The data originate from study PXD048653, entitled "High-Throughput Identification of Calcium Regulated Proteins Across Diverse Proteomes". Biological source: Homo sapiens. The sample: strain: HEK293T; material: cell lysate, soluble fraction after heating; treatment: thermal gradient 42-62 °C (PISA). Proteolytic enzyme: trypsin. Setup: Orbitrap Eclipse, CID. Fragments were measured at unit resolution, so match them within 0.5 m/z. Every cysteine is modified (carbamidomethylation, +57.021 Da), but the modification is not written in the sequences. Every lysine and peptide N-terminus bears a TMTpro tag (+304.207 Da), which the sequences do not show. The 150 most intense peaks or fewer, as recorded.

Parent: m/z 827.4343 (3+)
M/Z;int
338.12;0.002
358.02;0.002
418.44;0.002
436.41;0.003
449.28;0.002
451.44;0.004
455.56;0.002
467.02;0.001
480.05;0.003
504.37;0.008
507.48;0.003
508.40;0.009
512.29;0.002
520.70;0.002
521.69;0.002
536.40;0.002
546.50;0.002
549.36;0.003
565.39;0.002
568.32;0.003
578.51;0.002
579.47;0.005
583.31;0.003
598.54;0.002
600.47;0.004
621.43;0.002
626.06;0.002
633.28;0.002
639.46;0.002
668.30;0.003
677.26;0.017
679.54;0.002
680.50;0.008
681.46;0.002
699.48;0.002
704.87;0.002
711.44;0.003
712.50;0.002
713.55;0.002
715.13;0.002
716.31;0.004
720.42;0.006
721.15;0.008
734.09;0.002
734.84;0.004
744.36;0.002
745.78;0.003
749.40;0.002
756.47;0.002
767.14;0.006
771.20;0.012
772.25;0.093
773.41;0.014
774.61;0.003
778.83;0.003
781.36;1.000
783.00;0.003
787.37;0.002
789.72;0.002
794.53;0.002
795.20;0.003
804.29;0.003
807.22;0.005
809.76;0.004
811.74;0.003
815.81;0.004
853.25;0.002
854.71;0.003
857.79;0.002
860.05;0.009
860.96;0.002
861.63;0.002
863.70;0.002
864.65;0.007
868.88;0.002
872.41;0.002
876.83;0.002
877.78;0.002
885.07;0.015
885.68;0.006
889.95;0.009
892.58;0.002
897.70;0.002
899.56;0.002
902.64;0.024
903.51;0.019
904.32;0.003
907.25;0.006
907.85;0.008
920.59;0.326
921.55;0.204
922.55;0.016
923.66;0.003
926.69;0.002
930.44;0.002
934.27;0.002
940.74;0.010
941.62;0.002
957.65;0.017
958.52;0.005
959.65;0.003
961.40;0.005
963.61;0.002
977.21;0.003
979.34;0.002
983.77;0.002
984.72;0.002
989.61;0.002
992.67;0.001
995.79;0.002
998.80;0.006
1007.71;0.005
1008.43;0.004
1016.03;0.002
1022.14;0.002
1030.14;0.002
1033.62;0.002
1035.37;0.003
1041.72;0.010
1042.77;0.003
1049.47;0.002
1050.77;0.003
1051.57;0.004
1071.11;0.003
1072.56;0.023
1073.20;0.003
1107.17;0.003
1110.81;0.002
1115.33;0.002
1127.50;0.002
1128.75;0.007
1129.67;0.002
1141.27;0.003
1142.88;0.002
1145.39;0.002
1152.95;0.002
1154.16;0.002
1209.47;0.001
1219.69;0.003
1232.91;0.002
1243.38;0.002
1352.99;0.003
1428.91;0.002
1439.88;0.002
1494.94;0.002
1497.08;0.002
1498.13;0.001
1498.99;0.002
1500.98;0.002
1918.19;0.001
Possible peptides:
* IMYDLTSKPPGTTEW[Trp->Kynurenin]E [35%]
Matched peaks: 772.25 (b8-18(2+)), 781.36 (b8(2+)), 902.64 (y8-18), 920.59 (y8), 921.55 (y8 iso1), 1072.56 (b14(2+))